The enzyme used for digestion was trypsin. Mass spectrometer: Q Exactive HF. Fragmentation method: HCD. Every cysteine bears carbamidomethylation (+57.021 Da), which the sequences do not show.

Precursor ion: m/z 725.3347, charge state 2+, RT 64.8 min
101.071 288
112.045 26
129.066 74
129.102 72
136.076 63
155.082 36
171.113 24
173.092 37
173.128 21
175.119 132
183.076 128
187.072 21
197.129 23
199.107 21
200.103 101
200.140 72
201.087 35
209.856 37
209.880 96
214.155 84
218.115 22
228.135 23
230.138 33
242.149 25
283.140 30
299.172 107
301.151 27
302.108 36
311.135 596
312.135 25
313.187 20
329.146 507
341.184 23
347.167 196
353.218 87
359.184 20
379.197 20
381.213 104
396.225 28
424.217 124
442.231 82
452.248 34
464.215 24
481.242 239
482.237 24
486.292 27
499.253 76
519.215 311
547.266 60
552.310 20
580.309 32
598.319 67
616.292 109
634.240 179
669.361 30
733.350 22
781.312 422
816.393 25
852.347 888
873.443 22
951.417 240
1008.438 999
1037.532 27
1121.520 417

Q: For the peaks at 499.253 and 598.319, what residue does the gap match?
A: The two peaks differ by 99.066; this matches valine (V), residue mass 99.068.

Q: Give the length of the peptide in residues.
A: Residues: 14.

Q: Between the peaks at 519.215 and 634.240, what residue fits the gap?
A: The residue matching the gap of 115.025 is aspartate (D), residue mass 115.027.

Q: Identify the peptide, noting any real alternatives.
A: EAQLGVAFDGDGDR
Assignment confidence: 99%

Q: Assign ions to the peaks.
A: {"101.071": "imm. Q", "171.113": "internal-LG", "173.092": "a2+", "175.119": "y1+", "183.076": "b2-H2O+", "200.103": "internal-AQ", "201.087": "b2+", "214.155": "internal-QL-CO", "228.135": "internal-GVA", "242.149": "internal-QL", "299.172": "internal-QLG", "301.151": "a3+", "311.135": "b3-H2O+", "313.187": "internal-AQL", "329.146": "b3+", "347.167": "y3+", "424.217": "b4-H2O+", "442.231": "b4+", "481.242": "b5-H2O+", "499.253": "b5+", "519.215": "y5+", "580.309": "b6-H2O+", "598.319": "b6+", "616.292": "y12-H2O++", "634.240": "y6+", "669.361": "b7+", "781.312": "y7+", "852.347": "y8+", "951.417": "y9+", "1008.438": "y10+", "1121.520": "y11+"}

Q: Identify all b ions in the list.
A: b2, b3, b4, b5, b6 and b7.